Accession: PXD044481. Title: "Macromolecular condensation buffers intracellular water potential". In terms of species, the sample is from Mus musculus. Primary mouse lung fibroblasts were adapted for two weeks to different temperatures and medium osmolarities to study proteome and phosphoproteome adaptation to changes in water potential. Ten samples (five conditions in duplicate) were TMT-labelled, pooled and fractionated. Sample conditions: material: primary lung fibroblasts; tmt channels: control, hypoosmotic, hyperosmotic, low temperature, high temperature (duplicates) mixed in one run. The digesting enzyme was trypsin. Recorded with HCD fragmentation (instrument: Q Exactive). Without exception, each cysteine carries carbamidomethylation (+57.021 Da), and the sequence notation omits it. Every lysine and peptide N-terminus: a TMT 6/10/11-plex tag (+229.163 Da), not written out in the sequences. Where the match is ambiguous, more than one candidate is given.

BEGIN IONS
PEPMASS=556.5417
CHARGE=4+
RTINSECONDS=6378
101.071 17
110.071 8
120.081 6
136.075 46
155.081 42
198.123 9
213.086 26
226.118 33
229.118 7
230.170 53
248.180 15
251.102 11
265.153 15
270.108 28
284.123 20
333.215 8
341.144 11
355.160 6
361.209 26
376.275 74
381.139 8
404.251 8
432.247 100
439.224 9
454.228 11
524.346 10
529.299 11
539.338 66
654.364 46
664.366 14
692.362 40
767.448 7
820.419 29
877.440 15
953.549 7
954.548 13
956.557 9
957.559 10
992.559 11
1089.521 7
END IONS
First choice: MAPYQGPDAAPGALDYK, probability 99%
Calculated mass: 2222.1447 Da | Bonds covered: 12 of 16 | Protein's organism: Mus musculus | Precursor neutral mass: 2222.138 Da | Stretches of unproven order: P7-D8, P11-A13
Ions assigned: y1 (376.275), y2 (539.338), y3 (654.364), y4 (767.448), y7 (992.559), b1 (361.209), b2 (432.247), b3 (529.299), b4 (692.362), b5 (820.419), b6 (877.440), b8 (1089.521), a1 (333.215), a2 (404.251), a4 (664.366), internal GP (155.081), internal PD (213.086), internal APG (226.118), internal LD (229.118), internal GPD (270.108), internal PDA (284.123), internal GPDA (341.144), internal PDAA (355.160), internal PGALD (454.228), immonium Q (101.071), immonium Y (136.075), tag ion (230.170)